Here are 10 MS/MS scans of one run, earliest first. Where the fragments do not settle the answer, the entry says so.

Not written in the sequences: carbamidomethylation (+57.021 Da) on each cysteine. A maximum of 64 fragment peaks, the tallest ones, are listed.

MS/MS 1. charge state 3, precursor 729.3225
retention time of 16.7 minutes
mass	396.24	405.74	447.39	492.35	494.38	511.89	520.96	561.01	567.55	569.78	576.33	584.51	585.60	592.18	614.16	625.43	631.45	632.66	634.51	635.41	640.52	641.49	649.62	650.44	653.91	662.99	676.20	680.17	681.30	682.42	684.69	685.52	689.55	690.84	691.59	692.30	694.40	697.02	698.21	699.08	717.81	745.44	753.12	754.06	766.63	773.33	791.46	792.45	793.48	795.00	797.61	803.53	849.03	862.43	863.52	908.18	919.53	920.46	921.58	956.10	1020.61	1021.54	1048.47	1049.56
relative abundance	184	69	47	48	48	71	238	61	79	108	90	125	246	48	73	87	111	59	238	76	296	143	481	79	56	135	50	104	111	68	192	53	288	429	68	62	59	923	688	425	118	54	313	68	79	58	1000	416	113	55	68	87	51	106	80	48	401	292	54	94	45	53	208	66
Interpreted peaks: 492.35 is y4+, 694.40 is y6+, 791.46 is y7+, 862.43 is y8+, 919.53 is y9+, 1048.47 is y10+, 753.12 is y14++, 569.78 is b9++, 634.51 is b10++, 662.99 is b11++, 797.61 is b14++, 956.10 is b17++, 1020.61 is b18++, 576.33 is y5-NH3+, 584.51 is b5-H3PO4+, 405.74 is b7-H3PO4++, 520.96 is b9-H3PO4++, 585.60 is b10-H3PO4++, 625.43 is b10-H2O++, 614.16 is b11-H3PO4++, 649.62 is b12-H3PO4++, 689.55 is b12-H2O++, 396.24 is b3-H2O+ or y7++, 697.02 is precursor-H3PO4+++, 792.45 is y7+ isotope, 920.46 is y9+ isotope, 1049.56 is y10+ isotope
Leading candidate: RKEST[+79.9663]PETEEGAPTTSEEK
How sure: 50%
Other possibilities: RKES[+79.9663]TPETEEGAPTTSEEK (prob. 45%)
The site of the modification is ambiguous.
Organism: Mus musculus | Precursor neutral mass: 2184.946 Da

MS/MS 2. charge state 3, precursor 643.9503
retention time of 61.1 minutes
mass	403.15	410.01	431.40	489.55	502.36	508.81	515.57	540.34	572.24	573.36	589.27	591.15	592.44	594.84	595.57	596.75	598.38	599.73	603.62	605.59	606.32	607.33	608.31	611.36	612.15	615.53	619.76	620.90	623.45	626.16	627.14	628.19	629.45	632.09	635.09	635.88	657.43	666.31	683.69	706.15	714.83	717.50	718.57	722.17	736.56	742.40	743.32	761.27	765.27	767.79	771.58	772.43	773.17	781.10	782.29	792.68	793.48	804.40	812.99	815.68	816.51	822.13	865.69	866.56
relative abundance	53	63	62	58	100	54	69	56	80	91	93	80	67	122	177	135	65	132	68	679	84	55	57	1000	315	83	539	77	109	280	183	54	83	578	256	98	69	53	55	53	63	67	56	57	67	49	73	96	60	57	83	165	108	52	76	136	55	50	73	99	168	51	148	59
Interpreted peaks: 403.15 is y3+, 502.36 is y4+, 573.36 is y5+, 717.50 is y7+, 773.17 is b17-H3PO4++, 611.36 is precursor-H3PO4+++
Leading candidate: LPS[+79.9663]GSGPAS[+79.9663]PTTGSAVDIR
How sure: 35%
Other possibilities: LPSGS[+79.9663]GPAS[+79.9663]PTTGSAVDIR (prob. 35%)
The site of the modification is ambiguous.
Precursor neutral mass: 1928.829 Da

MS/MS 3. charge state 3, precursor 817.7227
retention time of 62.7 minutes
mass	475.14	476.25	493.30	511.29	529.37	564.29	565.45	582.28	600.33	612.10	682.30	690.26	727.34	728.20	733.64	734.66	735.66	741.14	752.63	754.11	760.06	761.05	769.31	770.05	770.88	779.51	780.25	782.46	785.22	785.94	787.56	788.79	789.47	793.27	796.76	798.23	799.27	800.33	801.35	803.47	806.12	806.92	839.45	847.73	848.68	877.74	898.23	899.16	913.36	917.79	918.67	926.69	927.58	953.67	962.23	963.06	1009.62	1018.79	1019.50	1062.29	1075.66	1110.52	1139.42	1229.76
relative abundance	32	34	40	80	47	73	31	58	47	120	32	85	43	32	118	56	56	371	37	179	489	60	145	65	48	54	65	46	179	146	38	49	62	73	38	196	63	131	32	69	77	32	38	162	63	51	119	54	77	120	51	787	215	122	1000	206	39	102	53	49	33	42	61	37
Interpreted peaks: 690.26 is y12++, 733.64 is y13++, 847.73 is y15++, 898.23 is y16++, 926.69 is y17++, 962.23 is y18++, 1018.79 is y19++, 741.14 is y21+++, 760.06 is y22+++, 529.37 is b6+, 600.33 is b7+, 1229.76 is b13+, 511.29 is b6-H2O+, 582.28 is b7-H2O+, 769.31 is b16-H3PO4++, 612.10 is y11++ or y17-H2O+++, 785.22 is precursor-H3PO4+++
Leading candidate: SSGPSLAGTVESRPQT[+79.9663]PLSEASGR
How sure: 70%
Other possibilities: SSGPSLAGTVESRPQTPLS[+79.9663]EASGR (prob. 15%); SSGPSLAGTVESRPQTPLSEAS[+79.9663]GR (prob. 10%); SSGPSLAGTVES[+79.9663]RPQTPLSEASGR (prob. 5%)
The site of the modification is ambiguous.
Organism: Mus musculus | Precursor neutral mass: 2450.146 Da

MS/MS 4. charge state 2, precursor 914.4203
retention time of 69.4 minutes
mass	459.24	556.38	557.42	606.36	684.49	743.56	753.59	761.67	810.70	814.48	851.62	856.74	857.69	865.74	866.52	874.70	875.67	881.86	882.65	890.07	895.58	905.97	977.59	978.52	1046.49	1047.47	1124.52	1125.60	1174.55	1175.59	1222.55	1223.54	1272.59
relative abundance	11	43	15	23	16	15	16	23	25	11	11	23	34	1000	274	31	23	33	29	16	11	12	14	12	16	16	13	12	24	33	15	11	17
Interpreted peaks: 556.38 is y5+, 684.49 is y6+, 810.70 is y13++, 606.36 is b5+, 814.48 is b7+, 1272.59 is b10+, 761.67 is y13-H3PO4++, 1046.49 is b9-H3PO4+, 1174.55 is b10-H3PO4+, 865.74 is precursor-H3PO4++, 557.42 is y5+ isotope
Leading candidate: [-17.0265]-QPHLFHAYS[+79.9663]QPGVQR
How sure: 99%
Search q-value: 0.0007 | Organism: Mus musculus | Precursor neutral mass: 1826.826 Da | Order not shown by the fragments: Q1-P2, H3-F5, H6-A7, Y8-S9, P11-R15

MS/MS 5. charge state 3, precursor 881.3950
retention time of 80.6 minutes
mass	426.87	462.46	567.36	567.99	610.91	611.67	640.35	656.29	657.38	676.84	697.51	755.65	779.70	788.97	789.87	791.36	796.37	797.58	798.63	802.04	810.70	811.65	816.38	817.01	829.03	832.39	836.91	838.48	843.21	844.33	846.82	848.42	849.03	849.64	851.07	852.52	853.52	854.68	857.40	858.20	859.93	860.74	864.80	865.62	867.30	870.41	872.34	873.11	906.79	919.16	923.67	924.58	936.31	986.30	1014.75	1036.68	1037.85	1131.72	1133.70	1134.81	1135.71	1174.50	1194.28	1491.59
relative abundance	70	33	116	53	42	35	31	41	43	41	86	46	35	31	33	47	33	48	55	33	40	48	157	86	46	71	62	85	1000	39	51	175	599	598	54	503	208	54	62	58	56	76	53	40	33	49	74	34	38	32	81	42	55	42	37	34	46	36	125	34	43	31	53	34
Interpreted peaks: 656.29 is y5+, 852.52 is y7+, 923.67 is y8+, 1036.68 is y9+, 1133.70 is y10+, 567.36 is y10++, 797.58 is y14++, 1135.71 is y19++, 697.51 is b7-H3PO4+, 1491.59 is b13-H2O+, 811.65 is b15-H3PO4++, 849.03 is precursor-H3PO4+++, 853.52 is y7+ isotope, 1134.81 is y10+ isotope
Leading candidate: GVDTVS[+79.9663]RSS[+79.9663]LEMSPLAPVTNHER
How sure: 25%
Other possibilities: GVDTVS[+79.9663]RS[+79.9663]SLEMSPLAPVTNHER (prob. 15%); GVDT[+79.9663]VSRSS[+79.9663]LEMSPLAPVTNHER (prob. 15%); GVDTVSRS[+79.9663]S[+79.9663]LEMSPLAPVTNHER (prob. 15%)
The site of the modification is ambiguous.
Precursor neutral mass: 2641.163 Da

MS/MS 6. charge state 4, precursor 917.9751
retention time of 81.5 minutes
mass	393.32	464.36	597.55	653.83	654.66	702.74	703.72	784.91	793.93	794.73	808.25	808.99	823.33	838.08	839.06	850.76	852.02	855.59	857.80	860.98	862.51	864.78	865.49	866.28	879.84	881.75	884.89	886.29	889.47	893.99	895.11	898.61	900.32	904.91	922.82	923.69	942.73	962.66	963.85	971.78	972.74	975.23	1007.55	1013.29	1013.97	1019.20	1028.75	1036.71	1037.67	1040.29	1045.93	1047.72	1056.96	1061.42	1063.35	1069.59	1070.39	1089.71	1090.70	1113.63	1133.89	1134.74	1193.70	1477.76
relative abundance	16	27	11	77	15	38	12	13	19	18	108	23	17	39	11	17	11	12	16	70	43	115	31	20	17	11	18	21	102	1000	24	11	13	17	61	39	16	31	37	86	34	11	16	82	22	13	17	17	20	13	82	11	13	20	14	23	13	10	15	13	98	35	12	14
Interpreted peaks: 702.74 is y12++, 971.78 is y17++, 1013.29 is y27+++, 1045.93 is y28+++, 1069.59 is y29+++, 464.36 is b5+, 808.25 is b16++, 864.78 is b17++, 962.66 is y17-H2O++, 1133.89 is b22++ or y21-H3PO4++
Leading candidate: [-17.0265]-QLPAAAPDKTEVTGDHIPTPQDLPQRKPSLVAS[+79.9663]K
How sure: 40%
Other possibilities: [-17.0265]-QLPAAAPDKTEVTGDHIPTPQDLPQRKPS[+79.9663]LVASK (prob. 35%); [-17.0265]-QLPAAAPDKTEVTGDHIPT[+79.9663]PQDLPQRKPSLVASK (prob. 20%)
The site of the modification is ambiguous.
Organism: Mus musculus | Precursor neutral mass: 3667.871 Da

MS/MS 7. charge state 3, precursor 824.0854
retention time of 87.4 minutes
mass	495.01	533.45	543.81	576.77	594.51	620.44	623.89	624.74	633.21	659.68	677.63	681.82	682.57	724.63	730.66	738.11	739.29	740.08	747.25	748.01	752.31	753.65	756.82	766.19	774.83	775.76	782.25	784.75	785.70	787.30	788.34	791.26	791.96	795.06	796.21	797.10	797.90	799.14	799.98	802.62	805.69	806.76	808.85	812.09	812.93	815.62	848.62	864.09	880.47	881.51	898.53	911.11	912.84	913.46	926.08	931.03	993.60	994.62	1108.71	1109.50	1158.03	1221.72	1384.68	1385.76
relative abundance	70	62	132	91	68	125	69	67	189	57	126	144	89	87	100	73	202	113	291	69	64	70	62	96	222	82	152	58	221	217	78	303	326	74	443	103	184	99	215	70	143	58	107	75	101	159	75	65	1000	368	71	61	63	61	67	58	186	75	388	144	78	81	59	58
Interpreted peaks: 533.45 is y5+, 620.44 is y6+, 880.47 is y8+, 993.60 is y9+, 1108.71 is y10+, 1221.72 is y11+, 1384.68 is y12+, 799.98 is y14++, 848.62 is y15++, 594.51 is b5+, 543.81 is b9++, 681.82 is b11++, 739.29 is b12++, 796.21 is b13++, 926.08 is b15++, 677.63 is b6-H3PO4+, 495.01 is b9-H3PO4++, 576.77 is b10-H3PO4++, 633.21 is b11-H3PO4++, 730.66 is b12-H2O++, 747.25 is b13-H3PO4++, 881.51 is y8+ isotope, 994.62 is y9+ isotope, 1385.76 is y12+ isotope
Leading candidate: RPLVKT[+79.9663]PVDYIDLPYSSSPSR
How sure: 99%
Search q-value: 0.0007 | Organism: Mus musculus | Precursor neutral mass: 2469.234 Da | Order not shown by the fragments: R1-K5, V8-D9, P14-Y15, S17-R21

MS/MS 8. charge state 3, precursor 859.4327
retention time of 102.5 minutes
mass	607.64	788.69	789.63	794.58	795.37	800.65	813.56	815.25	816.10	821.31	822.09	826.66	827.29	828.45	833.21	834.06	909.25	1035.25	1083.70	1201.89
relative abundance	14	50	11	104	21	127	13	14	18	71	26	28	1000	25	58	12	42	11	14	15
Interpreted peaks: 909.25 is y15++, 833.21 is b13-H3PO4++
Leading candidate: RRS[+79.9663]LS[+79.9663]PTYIELMRPVSELIR
How sure: 45%
Other possibilities: RRSLS[+79.9663]PT[+79.9663]YIELMRPVSELIR (prob. 5%)
The site of the modification is ambiguous.
Precursor neutral mass: 2575.276 Da

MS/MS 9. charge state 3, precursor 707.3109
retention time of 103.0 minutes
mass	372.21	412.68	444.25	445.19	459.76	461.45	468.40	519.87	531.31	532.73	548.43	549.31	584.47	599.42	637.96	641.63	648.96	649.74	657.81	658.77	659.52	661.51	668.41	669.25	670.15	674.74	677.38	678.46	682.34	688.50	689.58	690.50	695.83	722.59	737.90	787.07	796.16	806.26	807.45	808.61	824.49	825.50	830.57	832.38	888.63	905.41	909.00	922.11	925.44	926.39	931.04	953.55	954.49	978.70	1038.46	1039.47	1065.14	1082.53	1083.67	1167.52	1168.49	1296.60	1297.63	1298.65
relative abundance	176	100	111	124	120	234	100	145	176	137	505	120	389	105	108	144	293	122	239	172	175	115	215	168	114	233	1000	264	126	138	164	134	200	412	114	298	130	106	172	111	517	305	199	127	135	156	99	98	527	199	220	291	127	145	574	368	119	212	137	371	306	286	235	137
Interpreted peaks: 461.45 is y4+, 548.43 is y5+, 677.38 is y6+, 824.49 is y7+, 953.55 is y8+, 1082.53 is y9+, 668.41 is b5+, 925.44 is b7+, 1038.46 is b8+, 519.87 is b8++, 1167.52 is b9+, 584.47 is b9++, 1296.60 is b10+, 648.96 is b10++, 722.59 is b11++, 787.07 is b12++, 830.57 is b13++, 931.04 is b15++, 807.45 is y7-NH3+, 372.21 is b3-H3PO4+, 737.90 is b12-H3PO4++, 922.11 is b15-H2O++, 674.74 is precursor-H3PO4+++, 549.31 is y5+ isotope, 678.46 is y6+ isotope, 808.61 is y7-NH3+ isotope, 825.50 is y7+ isotope, 926.39 is b7+ isotope, 954.49 is y8+ isotope, 1039.47 is b8+ isotope, 1083.67 is y9+ isotope, 1168.49 is b9+ isotope, 1297.63 is b10+ isotope
Leading candidate: [+42.0106]-MES[+79.9663]PTKEIEEFESNSLK
How sure: 98%
Organism: Mus musculus | Precursor neutral mass: 2118.911 Da | Order not shown by the fragments: M1-T5, K6-E7, N14-S15, L16-K17

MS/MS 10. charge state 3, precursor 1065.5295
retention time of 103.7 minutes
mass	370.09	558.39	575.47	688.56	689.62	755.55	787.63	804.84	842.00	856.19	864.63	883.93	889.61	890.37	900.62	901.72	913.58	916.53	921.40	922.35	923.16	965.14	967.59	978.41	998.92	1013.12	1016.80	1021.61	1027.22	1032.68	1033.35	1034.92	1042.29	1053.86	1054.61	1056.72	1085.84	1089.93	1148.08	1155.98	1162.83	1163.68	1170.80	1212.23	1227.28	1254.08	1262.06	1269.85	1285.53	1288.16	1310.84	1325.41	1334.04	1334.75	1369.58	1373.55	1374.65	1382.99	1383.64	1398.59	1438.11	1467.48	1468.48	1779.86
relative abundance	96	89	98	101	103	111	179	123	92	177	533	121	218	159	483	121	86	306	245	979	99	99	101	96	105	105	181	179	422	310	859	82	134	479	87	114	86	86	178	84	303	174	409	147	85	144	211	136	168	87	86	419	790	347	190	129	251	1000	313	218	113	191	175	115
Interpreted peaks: 575.47 is y5+, 688.56 is y6+, 787.63 is y7+, 900.62 is y8+, 1056.72 is y10+, 1170.80 is y11+, 1269.85 is y12+, 864.63 is y16++, 921.40 is y17++, 1382.99 is y26++, 922.35 is y26+++, 1013.12 is b19++, 1148.08 is b22++, 1254.08 is b24++, 1310.84 is b25++, 558.39 is y5-NH3+, 1162.83 is y22-H3PO4++, 1285.53 is y25-H3PO4++, 1325.41 is y25-H2O++, 1398.59 is y27-H3PO4++, 1369.58 is b14-H3PO4+, 1779.86 is b17-H2O+, 1155.98 is b23-H3PO4++, 842.00 is b16++ or y23+++, 1042.29 is y19++ or y29+++, 1262.06 is y23++ or b25-H3PO4++, 1334.04 is y25++ or y26-H3PO4++, 1467.48 is b28++ or b14+, 1033.35 is precursor-H3PO4+++, 901.72 is y8+ isotope
Leading candidate: ATEEPSGTGS[+79.9663]DELIKSDQVNGVLVLSLLDK
How sure: 80%
Other possibilities: ATEEPSGT[+79.9663]GSDELIKSDQVNGVLVLSLLDK (prob. 10%)
The site of the modification is ambiguous.
Organism: Mus musculus | Precursor neutral mass: 3193.567 Da

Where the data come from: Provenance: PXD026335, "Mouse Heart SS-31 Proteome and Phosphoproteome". Sample source (organism): Mus musculus. Recorded for this sample: material: heart; extract: phosphopeptide enrichment (Fe-IMAC); method: LTQ Orbitrap Velos, CID ion trap MS/MS. Peptides were produced with trypsin as the protease. The experiment used CID for fragmentation. Fragment m/z values are accurate only to about 0.5.